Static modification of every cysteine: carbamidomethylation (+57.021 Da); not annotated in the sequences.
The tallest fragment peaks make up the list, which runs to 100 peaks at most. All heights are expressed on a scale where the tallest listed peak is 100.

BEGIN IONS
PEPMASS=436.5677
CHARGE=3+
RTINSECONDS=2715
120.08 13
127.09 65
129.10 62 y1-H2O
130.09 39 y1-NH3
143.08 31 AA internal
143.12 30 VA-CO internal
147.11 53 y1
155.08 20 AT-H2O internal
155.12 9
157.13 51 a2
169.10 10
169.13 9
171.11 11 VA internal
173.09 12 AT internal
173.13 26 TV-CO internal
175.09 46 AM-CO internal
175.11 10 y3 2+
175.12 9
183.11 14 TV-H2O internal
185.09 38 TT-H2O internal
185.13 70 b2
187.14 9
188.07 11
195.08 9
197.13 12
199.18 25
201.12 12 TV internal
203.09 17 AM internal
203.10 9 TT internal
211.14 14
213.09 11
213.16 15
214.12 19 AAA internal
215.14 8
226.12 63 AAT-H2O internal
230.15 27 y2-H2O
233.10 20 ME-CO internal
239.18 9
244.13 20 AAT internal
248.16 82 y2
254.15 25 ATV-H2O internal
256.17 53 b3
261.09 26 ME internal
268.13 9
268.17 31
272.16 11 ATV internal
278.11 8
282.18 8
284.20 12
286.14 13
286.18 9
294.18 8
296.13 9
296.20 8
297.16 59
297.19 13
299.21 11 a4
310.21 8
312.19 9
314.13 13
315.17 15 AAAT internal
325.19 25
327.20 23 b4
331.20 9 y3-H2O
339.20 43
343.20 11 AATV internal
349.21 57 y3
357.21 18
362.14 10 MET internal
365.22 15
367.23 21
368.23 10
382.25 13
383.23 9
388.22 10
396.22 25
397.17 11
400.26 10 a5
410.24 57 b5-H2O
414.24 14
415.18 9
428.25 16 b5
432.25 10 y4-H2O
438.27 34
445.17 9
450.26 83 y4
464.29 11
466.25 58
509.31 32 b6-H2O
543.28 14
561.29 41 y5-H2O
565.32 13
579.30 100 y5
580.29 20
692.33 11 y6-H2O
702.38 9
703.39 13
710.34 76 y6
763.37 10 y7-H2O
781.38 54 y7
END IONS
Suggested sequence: LAAATVAMETTTK, very high
PTMs: none
Formula: C55H98N14O20S
Precursor mass error: +0.8 ppm
Explained intensity: 64%
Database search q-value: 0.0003
Neutral mass: 1306.681 Da

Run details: Enzyme: trypsin. The measurements used Q Exactive as the mass spectrometer and HCD for fragmentation.